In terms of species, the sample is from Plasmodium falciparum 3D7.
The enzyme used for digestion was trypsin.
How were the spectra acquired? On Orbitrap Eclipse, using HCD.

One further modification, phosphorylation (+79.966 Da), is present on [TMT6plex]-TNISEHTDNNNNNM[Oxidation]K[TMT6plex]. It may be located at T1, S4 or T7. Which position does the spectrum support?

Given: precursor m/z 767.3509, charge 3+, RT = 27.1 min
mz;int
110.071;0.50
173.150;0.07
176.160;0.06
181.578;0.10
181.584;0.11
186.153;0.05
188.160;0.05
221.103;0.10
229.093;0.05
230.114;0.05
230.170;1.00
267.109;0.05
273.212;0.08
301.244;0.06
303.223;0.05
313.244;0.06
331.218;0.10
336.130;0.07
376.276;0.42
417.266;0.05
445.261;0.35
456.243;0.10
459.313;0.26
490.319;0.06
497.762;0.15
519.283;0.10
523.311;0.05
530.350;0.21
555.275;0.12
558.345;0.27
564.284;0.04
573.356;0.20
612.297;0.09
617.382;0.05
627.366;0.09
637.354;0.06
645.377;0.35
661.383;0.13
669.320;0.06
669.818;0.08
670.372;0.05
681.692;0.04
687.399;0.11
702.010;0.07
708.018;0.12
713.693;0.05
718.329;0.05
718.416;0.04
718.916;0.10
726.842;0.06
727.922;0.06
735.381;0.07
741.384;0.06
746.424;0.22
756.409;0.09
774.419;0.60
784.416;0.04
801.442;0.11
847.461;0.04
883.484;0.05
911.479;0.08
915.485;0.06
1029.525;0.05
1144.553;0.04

The ion evidence from b6++ at 456.243, b4 at 645.377 and b5 at 774.419 matches a modified T7 and not a modification on S4. Compatible with b2 at 445.261, b4 at 645.377 and b5 at 774.419: T7. Not compatible: T1. The site of modification is T7; the peptide is [TMT6plex]-TNISEHT[Phospho]DNNNNNM[Oxidation]K[TMT6plex].

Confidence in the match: 99%
Peak labels:
  110.071 imm(H)
  229.093 internal NN
  230.170 tag ion
  267.109 internal EH
  303.223 a1
  331.218 b1
  376.276 y1
  417.266 a2
  445.261 b2
  456.243 b6++
  459.313 y2-CH4SO
  497.762 b7-H3PO4++
  523.311 y2
  530.350 a3
  555.275 b8-H3PO4++
  558.345 b3
  573.356 y3-CH4SO
  612.297 b9-H3PO4++
  617.382 a4
  627.366 b4-H2O
  637.354 y3
  645.377 b4
  669.320 b10-H3PO4++
  669.818 b10-H3PO4++ isotope
  687.399 y4-CH4SO
  746.424 a5
  756.409 b5-H2O
  774.419 b5
  801.442 y5-CH4SO
  883.484 a6
  911.479 b6
  915.485 y6-CH4SO
  1029.525 y7-CH4SO
  1144.553 y8-CH4SO